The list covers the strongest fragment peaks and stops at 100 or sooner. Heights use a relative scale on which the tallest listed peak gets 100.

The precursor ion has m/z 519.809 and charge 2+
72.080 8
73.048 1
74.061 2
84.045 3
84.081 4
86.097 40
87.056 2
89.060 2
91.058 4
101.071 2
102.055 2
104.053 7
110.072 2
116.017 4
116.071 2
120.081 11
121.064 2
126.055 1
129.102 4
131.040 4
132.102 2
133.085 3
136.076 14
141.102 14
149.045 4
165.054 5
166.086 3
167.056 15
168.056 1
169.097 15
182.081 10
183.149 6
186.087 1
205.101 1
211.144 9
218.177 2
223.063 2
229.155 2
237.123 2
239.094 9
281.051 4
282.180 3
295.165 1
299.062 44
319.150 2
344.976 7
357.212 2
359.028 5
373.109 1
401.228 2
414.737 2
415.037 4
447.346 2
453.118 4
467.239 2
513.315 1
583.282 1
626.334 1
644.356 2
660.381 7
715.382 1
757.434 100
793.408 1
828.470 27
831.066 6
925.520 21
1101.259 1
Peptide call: IPAPFRPQI
Conf.: confident, 99%
Formula: C50H79N13O11
Monoisotopic mass: 1037.6022 Da
Matched intensity: 55%
Bond coverage: 7 of 8
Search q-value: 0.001
Protein match: Ribosomal protein S6 kinase alpha-4 (RPS6KA4, O75676)
Protein's organism: Homo sapiens
Matched peaks: imm. Q-NH3 at 84.045, imm. L/I at 86.097, imm. Q at 101.071, imm. F at 120.081, y1 at 132.102, internal PA-CO at 141.102, internal PA at 169.097, a2 at 183.149, b2 at 211.144, b3 at 282.180, y3 at 357.212, internal PFR at 401.228, y7^2 at 414.737, y4 at 513.315, y5 at 660.381, y6 at 757.434, y7 at 828.470, y8 at 925.520

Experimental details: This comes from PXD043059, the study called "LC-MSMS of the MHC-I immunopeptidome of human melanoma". The sample was obtained from Homo sapiens. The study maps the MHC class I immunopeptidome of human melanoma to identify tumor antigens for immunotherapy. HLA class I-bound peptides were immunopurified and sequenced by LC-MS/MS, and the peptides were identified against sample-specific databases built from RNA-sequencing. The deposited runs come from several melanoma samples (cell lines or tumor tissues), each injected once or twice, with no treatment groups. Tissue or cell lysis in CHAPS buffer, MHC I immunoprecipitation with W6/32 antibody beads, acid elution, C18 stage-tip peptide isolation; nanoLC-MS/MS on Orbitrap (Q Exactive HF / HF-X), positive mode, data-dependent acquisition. The sample: extract: MHC class I immunoprecipitated peptides. Proteolytic digestion was not part of the sample preparation.